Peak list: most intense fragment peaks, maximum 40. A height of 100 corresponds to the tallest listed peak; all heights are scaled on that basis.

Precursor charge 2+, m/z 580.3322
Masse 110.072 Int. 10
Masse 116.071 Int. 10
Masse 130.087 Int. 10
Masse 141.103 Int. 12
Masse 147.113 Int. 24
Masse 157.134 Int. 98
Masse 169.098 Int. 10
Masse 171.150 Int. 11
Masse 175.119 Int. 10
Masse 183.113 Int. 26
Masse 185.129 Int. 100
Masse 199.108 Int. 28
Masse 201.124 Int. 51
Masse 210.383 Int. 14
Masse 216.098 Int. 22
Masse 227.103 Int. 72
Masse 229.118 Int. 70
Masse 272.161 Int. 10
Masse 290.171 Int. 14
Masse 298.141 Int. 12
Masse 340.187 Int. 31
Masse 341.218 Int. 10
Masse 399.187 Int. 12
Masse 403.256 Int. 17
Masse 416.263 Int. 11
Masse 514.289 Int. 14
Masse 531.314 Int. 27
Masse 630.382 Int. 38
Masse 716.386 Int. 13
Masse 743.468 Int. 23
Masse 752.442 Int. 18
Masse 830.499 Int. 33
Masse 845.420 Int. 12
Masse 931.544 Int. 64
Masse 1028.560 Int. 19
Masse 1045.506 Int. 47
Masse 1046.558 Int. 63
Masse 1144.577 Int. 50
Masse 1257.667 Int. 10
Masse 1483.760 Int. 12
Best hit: IDTSLVQIE(+14.02)K
Match confidence: 90%
Molecular formula: C51H90N12O18
Theoretical neutral mass: 1158.6496 Da
Mass error: +0.2 ppm
Intensity explained: 38%
Cleavages seen: 8 of 9
From protein: Heme-based aerotactic transducer HemAT (hemAT, O07621)
Position in protein: 265-274
Precursor neutral mass: 1158.650 Da
Peak assignments:
b2	229.118
y8	931.544
a2	201.124
y5	630.382
y7	830.499
y4	531.314
y1	147.113
y6	743.468
y9-H2O	1028.560
y3	403.256
y2	290.171
y4-NH3	514.289
b4-H2O	399.187
y2-H2O	272.161
internal LVQ	341.218
y1-NH3	130.087

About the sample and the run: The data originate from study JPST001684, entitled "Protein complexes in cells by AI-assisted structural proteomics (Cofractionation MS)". The sample derives from Bacillus subtilis subsp. subtilis str. 168. Recorded for this sample: strain: 168. The digestion used trypsin. Measurements were performed with Q Exactive as the instrument.